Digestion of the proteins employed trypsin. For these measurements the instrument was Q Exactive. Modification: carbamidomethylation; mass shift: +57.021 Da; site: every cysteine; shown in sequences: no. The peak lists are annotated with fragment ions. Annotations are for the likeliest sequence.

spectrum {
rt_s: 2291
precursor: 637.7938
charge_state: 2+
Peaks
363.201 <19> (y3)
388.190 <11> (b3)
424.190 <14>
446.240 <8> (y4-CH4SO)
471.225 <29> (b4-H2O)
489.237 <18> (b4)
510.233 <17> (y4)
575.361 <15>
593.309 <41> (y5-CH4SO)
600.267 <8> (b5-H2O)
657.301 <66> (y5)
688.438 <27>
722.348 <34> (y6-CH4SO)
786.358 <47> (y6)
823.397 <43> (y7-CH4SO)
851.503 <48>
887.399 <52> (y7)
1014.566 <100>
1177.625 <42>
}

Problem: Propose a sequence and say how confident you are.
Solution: (-17.03)-QYLTEFM(+15.99)STR
Match probability: 0.99